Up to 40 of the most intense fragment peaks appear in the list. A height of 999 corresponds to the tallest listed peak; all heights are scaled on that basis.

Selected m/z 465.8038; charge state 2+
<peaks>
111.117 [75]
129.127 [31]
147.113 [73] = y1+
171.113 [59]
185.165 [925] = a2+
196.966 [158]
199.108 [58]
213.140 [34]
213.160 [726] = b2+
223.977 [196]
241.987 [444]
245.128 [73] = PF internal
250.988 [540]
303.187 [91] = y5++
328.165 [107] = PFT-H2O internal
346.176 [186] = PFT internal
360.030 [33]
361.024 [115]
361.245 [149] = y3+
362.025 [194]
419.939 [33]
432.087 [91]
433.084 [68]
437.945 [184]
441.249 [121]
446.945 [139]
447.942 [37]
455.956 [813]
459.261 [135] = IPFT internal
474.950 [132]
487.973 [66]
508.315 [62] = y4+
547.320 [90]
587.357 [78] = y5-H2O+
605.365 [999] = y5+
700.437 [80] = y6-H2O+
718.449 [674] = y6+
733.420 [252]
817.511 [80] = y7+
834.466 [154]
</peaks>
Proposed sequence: LVIPFTIK
Chance of being right: 0.99
Other possibilities: none found
Mods: none; Calculated monoisotopic mass: 929.5950 Da; Error: -2.1 ppm; Share of listed intensity explained: 52%; Bonds covered: 6 of 7; From protein: Filamin-A (FLNA, P21333); Protein positions: 1793-1800; Measured neutral mass: 929.593 Da; Stretches of unproven order: T6-I7

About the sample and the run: The sample was taken from Homo sapiens. The data were collected using HCD fragmentation.